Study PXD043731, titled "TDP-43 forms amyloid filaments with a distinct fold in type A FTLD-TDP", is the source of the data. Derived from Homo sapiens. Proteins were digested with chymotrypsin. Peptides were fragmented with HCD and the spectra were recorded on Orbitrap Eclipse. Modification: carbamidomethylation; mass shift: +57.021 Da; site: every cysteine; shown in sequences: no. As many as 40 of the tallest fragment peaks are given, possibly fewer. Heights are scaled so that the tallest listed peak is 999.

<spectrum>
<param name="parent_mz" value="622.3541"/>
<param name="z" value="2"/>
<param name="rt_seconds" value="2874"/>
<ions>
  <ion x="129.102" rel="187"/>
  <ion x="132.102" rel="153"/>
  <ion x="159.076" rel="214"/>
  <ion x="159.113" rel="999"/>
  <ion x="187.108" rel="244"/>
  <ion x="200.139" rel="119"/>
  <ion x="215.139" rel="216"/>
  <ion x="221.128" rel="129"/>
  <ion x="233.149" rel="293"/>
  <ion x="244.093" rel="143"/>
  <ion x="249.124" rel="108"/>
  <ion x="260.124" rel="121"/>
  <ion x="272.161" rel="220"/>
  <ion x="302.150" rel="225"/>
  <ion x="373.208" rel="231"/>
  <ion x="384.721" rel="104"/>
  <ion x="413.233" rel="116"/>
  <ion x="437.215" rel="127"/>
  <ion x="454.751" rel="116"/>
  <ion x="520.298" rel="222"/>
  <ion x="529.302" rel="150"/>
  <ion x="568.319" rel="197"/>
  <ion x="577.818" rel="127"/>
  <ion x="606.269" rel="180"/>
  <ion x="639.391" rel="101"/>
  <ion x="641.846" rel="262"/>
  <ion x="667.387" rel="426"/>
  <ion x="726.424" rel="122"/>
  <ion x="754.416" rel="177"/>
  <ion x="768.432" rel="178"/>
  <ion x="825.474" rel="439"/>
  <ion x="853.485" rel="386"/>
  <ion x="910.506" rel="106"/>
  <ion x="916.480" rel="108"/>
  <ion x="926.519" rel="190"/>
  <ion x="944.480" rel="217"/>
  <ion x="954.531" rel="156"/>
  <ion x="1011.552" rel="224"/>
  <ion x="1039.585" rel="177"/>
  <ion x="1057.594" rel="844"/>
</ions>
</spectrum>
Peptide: SVPGRGTVVTGTL
P(correct): 99%
Error: +0.4 ppm
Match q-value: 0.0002
Protein's organism: Homo sapiens
Ion assignments: 132.102 is y1, 233.149 is y2, 1057.594 is y11, 529.302 is y11^2+, 187.108 is b2, 754.416 is b8, 853.485 is b9, 954.531 is b10, 1011.552 is b11, 215.139 is y2-H2O, 272.161 is y3-H2O, 373.208 is y4-H2O, 1039.585 is y11-H2O, 520.298 is y11-H2O^2+, 159.113 is a2, 726.424 is a8, 159.076 is int GT, 260.124 is int TGT, 568.319 is int PGRGTV